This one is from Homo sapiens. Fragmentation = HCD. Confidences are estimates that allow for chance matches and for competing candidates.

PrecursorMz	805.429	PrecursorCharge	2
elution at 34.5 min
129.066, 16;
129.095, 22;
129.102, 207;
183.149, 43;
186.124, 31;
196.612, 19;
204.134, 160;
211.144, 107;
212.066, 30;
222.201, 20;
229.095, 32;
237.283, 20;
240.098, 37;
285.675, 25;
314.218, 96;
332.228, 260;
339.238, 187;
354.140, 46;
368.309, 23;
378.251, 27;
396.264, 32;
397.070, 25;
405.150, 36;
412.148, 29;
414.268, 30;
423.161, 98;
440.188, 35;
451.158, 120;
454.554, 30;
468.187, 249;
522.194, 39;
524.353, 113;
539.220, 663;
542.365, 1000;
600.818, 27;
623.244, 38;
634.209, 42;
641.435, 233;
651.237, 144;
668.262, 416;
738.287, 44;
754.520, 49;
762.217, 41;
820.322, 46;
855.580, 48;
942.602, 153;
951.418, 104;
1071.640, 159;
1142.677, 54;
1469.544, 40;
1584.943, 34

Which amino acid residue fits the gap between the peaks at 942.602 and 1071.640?
A residue mass of 129.043, that of glutamate (E), matches the observed gap of 129.038.

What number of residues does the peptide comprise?
The peptide is 15 residues long.

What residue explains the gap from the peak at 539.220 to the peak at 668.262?
Subtraction gives 129.042, which matches the residue mass of glutamate (E) (129.043).

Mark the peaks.
y_5	542.365
b_5	539.220
b_6	668.262
y_3	332.228
b_4	468.187
y_6	641.435
y_1-H2O	129.102
internal PIK	339.238
y_2	204.134
y_10	1071.640
y_9	942.602
b_6-NH3	651.237
b_4-NH3	451.158
internal PI	211.144
b_9-H2O	951.418
y_3-H2O	314.218
y_11	1142.677
y_7	754.520
b_3	354.140
internal PI-CO	183.149
b_5-NH3	522.194
b_2	240.098
a_4	440.188
internal NN	229.095
internal PIKG	396.264
y_2-H2O	186.124

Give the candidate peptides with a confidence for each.
[Gln->pyro-Glu]-QQNNAESTIVPIKGK - 0.99

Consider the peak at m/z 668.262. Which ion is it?
The peak at m/z 668.262 comes from b_6, that is, the first 6 residues (QQNNAE), charge 1+.

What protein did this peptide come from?
Low-density lipoprotein receptor class A domain-containing protein 4 (LDLRAD4, O15165), residues 284 to 298.

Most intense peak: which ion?
The peak at m/z 542.365 is assigned to y_5, which represents the last 5 residues (PIKGK), charge 1+.